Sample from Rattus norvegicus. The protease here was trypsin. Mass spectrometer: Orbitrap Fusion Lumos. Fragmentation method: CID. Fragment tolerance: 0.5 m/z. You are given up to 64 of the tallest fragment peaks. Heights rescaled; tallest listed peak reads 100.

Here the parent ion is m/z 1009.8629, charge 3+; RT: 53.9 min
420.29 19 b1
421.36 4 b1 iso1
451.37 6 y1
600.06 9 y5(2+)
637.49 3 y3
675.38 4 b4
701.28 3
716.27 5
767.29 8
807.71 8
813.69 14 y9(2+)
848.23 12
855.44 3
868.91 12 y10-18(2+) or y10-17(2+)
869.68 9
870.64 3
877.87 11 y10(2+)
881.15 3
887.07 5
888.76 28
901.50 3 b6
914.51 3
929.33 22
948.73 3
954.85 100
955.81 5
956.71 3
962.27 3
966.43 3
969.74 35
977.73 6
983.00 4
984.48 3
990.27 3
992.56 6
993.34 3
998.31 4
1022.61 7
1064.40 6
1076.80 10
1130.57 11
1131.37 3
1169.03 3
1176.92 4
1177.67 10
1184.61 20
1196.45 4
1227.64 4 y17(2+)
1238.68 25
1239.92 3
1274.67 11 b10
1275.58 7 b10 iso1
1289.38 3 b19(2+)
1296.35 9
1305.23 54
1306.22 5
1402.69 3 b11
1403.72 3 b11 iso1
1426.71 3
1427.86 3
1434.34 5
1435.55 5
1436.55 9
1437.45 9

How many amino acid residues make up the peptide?
Residue count: 20.

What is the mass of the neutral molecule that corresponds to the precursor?
By the relation M = (m/z − 1.00728) × 3, M is 3026.567 Da.

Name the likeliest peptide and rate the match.
[+304.2071]-DPGTPESGNDQPQSDK[+304.2071]ESVK[+304.2071]
Conf.: 99%

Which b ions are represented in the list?
b1, b4, b6, b10, b11 and b19.

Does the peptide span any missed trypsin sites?
Missed sites: 1, after K16.